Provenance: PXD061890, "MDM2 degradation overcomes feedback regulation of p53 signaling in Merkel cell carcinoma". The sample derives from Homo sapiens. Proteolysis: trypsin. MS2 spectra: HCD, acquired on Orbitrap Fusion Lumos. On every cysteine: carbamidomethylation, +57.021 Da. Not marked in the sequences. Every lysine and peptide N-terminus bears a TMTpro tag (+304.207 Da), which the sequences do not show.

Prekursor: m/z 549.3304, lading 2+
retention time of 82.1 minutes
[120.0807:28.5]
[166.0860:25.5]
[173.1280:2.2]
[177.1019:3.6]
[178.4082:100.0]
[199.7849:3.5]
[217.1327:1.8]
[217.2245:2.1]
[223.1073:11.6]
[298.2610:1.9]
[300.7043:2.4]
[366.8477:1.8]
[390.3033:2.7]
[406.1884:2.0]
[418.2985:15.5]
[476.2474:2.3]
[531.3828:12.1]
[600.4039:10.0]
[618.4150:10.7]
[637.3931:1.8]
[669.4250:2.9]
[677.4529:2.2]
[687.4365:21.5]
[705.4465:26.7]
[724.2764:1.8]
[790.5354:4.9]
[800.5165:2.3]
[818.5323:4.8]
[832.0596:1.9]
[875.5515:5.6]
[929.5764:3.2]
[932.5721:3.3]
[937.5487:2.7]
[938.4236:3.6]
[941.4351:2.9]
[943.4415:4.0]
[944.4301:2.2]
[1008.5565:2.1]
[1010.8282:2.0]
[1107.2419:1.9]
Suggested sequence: LLSSLGGF
Confidence in the match: 99%
Mods: only the fixed ones; Elemental formula: C45[13C]7H85N9[15N]2O14; Theoretical neutral mass: 1096.6453 Da; Explained intensity: 55%; Backbone bonds with an ion: 7 of 7; Protein: Stalled ribosome sensor GCN1 (GCN1, Q92616); Position in protein: 591-598; Measured neutral mass: 1096.646 Da; Peptide ends: one end was not made by the enzyme; Order not fixed by the main ion series: none
Explained peaks: 120.08 = immonium F, 166.09 = y1, 223.11 = y2, 390.30 = a1, 418.30 = b1, 531.38 = b2, 600.40 = b3-H2O, 618.42 = b3, 677.45 = a4, 687.44 = b4-H2O, 705.45 = b4, 790.54 = a5, 800.52 = b5-H2O, 818.53 = b5, 875.55 = b6, 932.57 = b7